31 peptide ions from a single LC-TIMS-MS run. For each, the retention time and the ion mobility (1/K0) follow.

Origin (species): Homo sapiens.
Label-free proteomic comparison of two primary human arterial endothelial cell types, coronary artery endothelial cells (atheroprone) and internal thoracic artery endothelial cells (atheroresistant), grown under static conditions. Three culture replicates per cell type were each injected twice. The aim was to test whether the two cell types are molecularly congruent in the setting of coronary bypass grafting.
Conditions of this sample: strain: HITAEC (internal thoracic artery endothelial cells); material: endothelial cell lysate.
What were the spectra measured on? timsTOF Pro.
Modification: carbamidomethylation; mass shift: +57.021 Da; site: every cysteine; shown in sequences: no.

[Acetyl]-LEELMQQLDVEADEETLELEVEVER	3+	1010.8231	47.9	1.216
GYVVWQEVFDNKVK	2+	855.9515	31.7	1.134
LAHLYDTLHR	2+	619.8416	14.8	0.972
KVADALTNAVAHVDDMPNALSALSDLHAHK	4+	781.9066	35.9	1.069
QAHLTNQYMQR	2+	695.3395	11.0	0.993
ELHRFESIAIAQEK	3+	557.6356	18.4	0.867
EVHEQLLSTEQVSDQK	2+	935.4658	15.8	1.137
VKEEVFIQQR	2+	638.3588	13.8	0.968
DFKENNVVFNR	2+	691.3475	17.7	0.992
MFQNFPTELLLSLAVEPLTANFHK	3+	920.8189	47.2	1.160
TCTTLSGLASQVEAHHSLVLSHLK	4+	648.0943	30.3	0.949
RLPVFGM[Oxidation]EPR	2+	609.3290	17.9	0.975
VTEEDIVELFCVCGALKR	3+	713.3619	39.5	0.968
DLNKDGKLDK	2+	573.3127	7.1	0.897
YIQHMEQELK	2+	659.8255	13.0	0.982
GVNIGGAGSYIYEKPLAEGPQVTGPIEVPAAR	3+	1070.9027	32.6	1.069
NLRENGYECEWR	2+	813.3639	15.5	1.041
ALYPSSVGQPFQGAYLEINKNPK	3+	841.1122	30.4	1.115
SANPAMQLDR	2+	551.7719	13.6	0.878
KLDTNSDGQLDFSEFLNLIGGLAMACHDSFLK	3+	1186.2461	47.1	1.262
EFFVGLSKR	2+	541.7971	20.7	0.900
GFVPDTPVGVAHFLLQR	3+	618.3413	39.8	0.946
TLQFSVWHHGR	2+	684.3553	19.2	0.998
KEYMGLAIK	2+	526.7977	17.3	0.891
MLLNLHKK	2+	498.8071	11.7	0.867
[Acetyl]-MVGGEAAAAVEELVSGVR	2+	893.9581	47.3	1.205
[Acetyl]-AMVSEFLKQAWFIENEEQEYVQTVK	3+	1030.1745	47.3	1.229
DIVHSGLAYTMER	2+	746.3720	24.4	1.050
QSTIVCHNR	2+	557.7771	6.8	0.884
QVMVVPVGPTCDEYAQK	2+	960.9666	24.4	1.150
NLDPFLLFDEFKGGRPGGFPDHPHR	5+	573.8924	37.3	0.915